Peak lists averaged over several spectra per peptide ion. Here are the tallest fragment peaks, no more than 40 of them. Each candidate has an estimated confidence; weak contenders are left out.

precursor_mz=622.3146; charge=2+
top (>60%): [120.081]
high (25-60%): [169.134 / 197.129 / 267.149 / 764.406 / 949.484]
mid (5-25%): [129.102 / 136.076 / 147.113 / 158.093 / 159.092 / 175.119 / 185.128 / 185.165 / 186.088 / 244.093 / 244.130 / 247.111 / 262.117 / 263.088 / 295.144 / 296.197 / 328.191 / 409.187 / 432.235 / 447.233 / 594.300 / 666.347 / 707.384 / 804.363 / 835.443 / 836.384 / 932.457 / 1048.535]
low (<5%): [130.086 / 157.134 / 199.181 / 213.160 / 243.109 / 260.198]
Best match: FFNAGLFNTGR
Est. probability: 0.99
Protein: Orotate phosphoribosyltransferase (pyrE, P0A7E3); Taxon: Escherichia coli
Explained peaks: 175.12 -> y(1); 447.23 -> y(4); 594.30 -> y(5); 707.38 -> y(6); 764.41 -> y(7); 835.44 -> y(8); 949.48 -> y(9); 295.14 -> b(2); 409.19 -> b(3); 158.09 -> y(1)-NH3; 932.46 -> y(9)-NH3; 267.15 -> a(2); 186.09 -> int(NA); 243.11 -> int(NAG); 262.12 -> int(FN); 120.08 -> Imm-F

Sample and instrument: The sample analysed here came from Escherichia coli. Peptides were fragmented with HCD.